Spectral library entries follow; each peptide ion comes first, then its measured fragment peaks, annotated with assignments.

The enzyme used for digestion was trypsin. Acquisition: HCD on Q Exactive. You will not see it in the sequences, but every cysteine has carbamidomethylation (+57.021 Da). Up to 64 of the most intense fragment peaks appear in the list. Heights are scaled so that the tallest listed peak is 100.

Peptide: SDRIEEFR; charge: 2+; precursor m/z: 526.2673
74.06 [12]
84.05 [37] E-H2O immonium
84.08 [38]
86.10 [100] L/I immonium
87.06 [9]
88.04 [14] D immonium
97.48 [10]
100.08 [6]
101.07 [25]
102.06 [29] E immonium
110.07 [21]
116.07 [8]
120.08 [19] F immonium
129.10 [61]
130.05 [11]
130.09 [18]
132.10 [6]
136.08 [17]
141.10 [6]
147.08 [14]
147.11 [26]
152.07 [8]
156.08 [10]
157.06 [6]
158.09 [6] y1-NH3
159.08 [9]
159.11 [6]
166.05 [8]
167.08 [14]
171.11 [9]
173.13 [11]
175.12 [17] y1
185.09 [7]
185.17 [14]
186.12 [6]
187.11 [31]
187.14 [8]
189.09 [10]
195.08 [17]
199.11 [6]
201.12 [13]
215.10 [7]
215.14 [8]
217.08 [6]
221.13 [8]
226.12 [6]
242.15 [7]
244.17 [7]
255.15 [6]
268.66 [9]
270.15 [6]
308.17 [6]
322.19 [30] y2
388.72 [9]
421.26 [8]
425.23 [26] y6(2+)
503.26 [8]
517.26 [27] prec-H2O(2+)
601.30 [7] b5
658.32 [8]
693.36 [7] y5
730.34 [22] b6
776.44 [24]
838.36 [8]
Estimated confidence: 95%

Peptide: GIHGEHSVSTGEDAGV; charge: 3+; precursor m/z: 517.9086
110.07 [22] H immonium
118.09 [67] y1
129.10 [76]
143.12 [11] a2
147.08 [7]
147.11 [13]
155.08 [7]
157.10 [11] y2-H2O
159.08 [9] int. TG
171.11 [8] b2
173.09 [34]
173.13 [37]
175.11 [95] y2
187.07 [15] int. GE
187.11 [14] int. SV
201.09 [27]
201.12 [25]
210.03 [42]
215.14 [7]
233.11 [13]
246.15 [7] y3
302.10 [10] int. GED
302.14 [8]
308.17 [16] b3
347.19 [7]
359.67 [7] b7(2+)
403.15 [10] int. TGED
409.21 [7] b8(2+)
440.23 [9]
452.72 [9] b9(2+)
485.23 [14]
490.18 [13]
494.24 [18] b5
503.24 [8] b10(2+)
508.75 [13]
522.75 [17] b11-H2O(2+)
531.75 [13] b11(2+)
533.30 [9]
568.73 [13]
582.28 [8]
590.28 [18]
596.28 [33] b12(2+)
604.26 [9]
631.30 [8] b6
632.77 [8]
635.78 [8]
644.78 [21] b13-H2O(2+)
653.79 [100] b13(2+)
661.84 [8]
662.34 [17]
687.30 [7]
689.31 [20] b14(2+)
704.32 [40]
708.81 [7] b15-H2O(2+)
717.82 [13] b15(2+)
718.32 [15] b15(2+) isotope
733.38 [13]
799.39 [19] b8-H2O
803.39 [23]
817.40 [25] b8
834.43 [37]
886.42 [8] b9-H2O
904.43 [12] b9
999.41 [10]
Estimated confidence: 99%

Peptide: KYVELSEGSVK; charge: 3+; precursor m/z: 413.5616
86.10 [100] L/I immonium
87.06 [4]
88.04 [4]
101.07 [6]
102.06 [30] E immonium
110.07 [21]
120.08 [15]
129.10 [39] y1-H2O
130.05 [5]
130.09 [13] y1-NH3
136.08 [21] Y immonium
143.12 [5]
147.11 [26] y1
157.10 [4]
159.10 [5]
159.11 [6]
171.08 [4]
175.12 [10]
182.08 [4]
185.09 [4]
185.17 [5]
187.11 [6] y4-NH3(2+)
189.09 [9] int. SE-CO
199.07 [6] int. SE-H2O
201.12 [9] int. LS
203.10 [6]
213.12 [4]
215.14 [4]
217.08 [8] int. SE
223.16 [4]
226.12 [6]
229.12 [5] int. VE
235.15 [4]
235.63 [4]
240.14 [4]
244.17 [5]
246.18 [9] y2
251.15 [7]
276.17 [4]
285.16 [4]
292.17 [4] b2
303.66 [7] y6(2+)
327.17 [4]
330.11 [4]
333.22 [4] y3
372.23 [7] y4-H2O
390.24 [41] y4
401.88 [4]
402.22 [4]
470.25 [8]
498.34 [5]
501.27 [9] y5-H2O
502.27 [18] b4-H2O
519.28 [26] y5
520.28 [41] b4
588.30 [7] y6-H2O
606.31 [44] y6
615.31 [4]
615.35 [6] b5-H2O
633.36 [18] b5
681.44 [4]
702.38 [4] b6-H2O
719.40 [4] y7
830.43 [4] y8-H2O
Estimated confidence: 99%